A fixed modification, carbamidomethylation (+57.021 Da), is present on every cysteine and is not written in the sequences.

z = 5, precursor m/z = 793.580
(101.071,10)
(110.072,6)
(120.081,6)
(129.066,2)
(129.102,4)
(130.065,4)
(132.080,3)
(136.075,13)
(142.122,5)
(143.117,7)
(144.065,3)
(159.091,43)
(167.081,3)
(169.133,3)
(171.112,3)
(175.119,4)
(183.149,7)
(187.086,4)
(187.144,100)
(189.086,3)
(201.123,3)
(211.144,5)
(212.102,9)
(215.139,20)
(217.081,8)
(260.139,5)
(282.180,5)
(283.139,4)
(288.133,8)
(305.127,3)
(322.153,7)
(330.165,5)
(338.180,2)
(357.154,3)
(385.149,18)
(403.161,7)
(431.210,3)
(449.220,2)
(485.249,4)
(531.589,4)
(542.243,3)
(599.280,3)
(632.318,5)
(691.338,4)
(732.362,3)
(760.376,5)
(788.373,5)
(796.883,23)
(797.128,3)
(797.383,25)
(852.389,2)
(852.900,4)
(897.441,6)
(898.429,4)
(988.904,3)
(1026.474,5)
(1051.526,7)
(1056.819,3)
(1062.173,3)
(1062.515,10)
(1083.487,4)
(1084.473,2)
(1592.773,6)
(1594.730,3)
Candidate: TIDTWYPNAEEYNHKPIAVEPNGANLEHQFFYR
Confidence in the match: 90%
Chemical formula: C182H255N47O54
Share of listed intensity explained: 84%
Bonds covered: 14 of 32
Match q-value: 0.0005
Neutral mass: 3962.864 Da
Annotated peaks:
(101.071,10) "immonium Q"
(110.072,6) "immonium H"
(120.081,6) "immonium F"
(129.066,2) "internal GA"
(129.102,4) "unknown"
(130.065,4) "unknown"
(132.080,3) "unknown"
(136.075,13) "immonium Y"
(142.122,5) "unknown"
(143.117,7) "internal AV-CO"
(144.065,3) "unknown"
(159.091,43) "immonium W"
(167.081,3) "unknown"
(169.133,3) "unknown"
(171.112,3) "internal AV"
(175.119,4) "y1+"
(183.149,7) "internal PI-CO"
(187.086,4) "unknown"
(187.144,100) "a2+"
(189.086,3) "internal DT-CO"
(201.123,3) "unknown"
(211.144,5) "internal PI"
(212.102,9) "internal PN"
(215.139,20) "b2+"
(217.081,8) "internal DT"
(260.139,5) "internal TW-CO"
(282.180,5) "internal PIA"
(283.139,4) "internal PNA"
(288.133,8) "internal TW"
(305.127,3) "unknown"
(322.153,7) "unknown"
(330.165,5) "b3+"
(338.180,2) "y2+"
(357.154,3) "internal NGAN"
(385.149,18) "internal DTW-H2O"
(403.161,7) "internal DTW"
(431.210,3) "b4+"
(449.220,2) "y6++"
(485.249,4) "y3+"
(531.589,4) "y13+++"
(542.243,3) "unknown"
(599.280,3) "b5-H2O+"
(632.318,5) "y4+"
(691.338,4) "y11++"
(732.362,3) "unknown"
(760.376,5) "y5+"
(788.373,5) "y13-NH3++"
(796.883,23) "y13++"
(797.128,3) "unknown"
(797.383,25) "y13++ iso1"
(852.389,2) "y14-H2O++"
(852.900,4) "y14-NH3++"
(897.441,6) "y6+"
(898.429,4) "unknown"
(988.904,3) "unknown"
(1026.474,5) "y7+"
(1051.526,7) "y18++"
(1056.819,3) "unknown"
(1062.173,3) "y27+++"
(1062.515,10) "unknown"
(1083.487,4) "unknown"
(1084.473,2) "unknown"
(1592.773,6) "y13+"
(1594.730,3) "unknown"

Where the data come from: Enzyme used for proteolysis: trypsin. The instrument was Q Exactive, and the fragmentation method was HCD.